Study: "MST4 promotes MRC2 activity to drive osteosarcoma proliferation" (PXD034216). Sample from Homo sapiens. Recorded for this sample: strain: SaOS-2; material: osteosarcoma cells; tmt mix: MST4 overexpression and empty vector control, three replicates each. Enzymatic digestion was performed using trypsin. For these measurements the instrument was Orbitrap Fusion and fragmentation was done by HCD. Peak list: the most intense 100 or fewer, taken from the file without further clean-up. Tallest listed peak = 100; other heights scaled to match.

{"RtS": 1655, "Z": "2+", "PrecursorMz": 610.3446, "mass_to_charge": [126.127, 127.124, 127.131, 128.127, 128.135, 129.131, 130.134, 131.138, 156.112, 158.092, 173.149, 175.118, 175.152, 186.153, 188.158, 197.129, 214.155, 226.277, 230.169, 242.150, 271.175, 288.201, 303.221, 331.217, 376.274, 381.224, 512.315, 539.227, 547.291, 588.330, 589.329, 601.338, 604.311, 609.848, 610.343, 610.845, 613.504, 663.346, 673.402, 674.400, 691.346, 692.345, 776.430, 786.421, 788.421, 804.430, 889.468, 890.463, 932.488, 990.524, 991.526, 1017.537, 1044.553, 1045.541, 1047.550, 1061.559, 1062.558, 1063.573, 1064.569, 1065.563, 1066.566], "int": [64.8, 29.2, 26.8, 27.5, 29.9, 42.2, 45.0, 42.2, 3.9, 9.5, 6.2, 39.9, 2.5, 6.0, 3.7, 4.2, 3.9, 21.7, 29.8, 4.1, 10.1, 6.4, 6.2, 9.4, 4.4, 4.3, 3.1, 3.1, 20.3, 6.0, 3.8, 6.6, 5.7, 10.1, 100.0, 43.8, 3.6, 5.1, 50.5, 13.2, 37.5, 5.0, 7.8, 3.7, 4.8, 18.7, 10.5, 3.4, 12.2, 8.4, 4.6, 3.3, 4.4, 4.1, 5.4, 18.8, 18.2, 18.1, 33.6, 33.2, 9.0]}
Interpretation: [TMT6plex]-TTDGSLQIR [very strong, 99%]
Modifications: a TMT 6/10/11-plex tag on the N-terminus
Mass error: -2.0 ppm
Share of listed intensity explained: 76%
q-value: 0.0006
Protein match: Fragile X messenger ribonucleoprotein 1 (FMR1, Q06787)
Organism: Homo sapiens
Order not fixed by the main ion series: none
Annotation:
175.118,y1
288.201,y2
673.402,y6
788.421,y7
889.468,y8
331.217,b1
547.291,b3
604.311,b4
691.346,b5
804.430,b6
932.488,b7
158.092,y1-NH3
271.175,y2-NH3
512.315,y4-NH3
786.421,b6-H2O
303.221,a1
663.346,a5
776.430,a6
601.338,parent-H2O++
610.343,parent++
214.155,int LQ-CO
242.150,int LQ
230.169,whole tag
126.127,tag reporter
127.124,tag reporter
127.131,tag reporter
128.127,tag reporter
128.135,tag reporter
129.131,tag reporter
130.134,tag reporter
131.138,tag reporter
610.845,parent++ isotope
674.400,y6 isotope
692.345,b5 isotope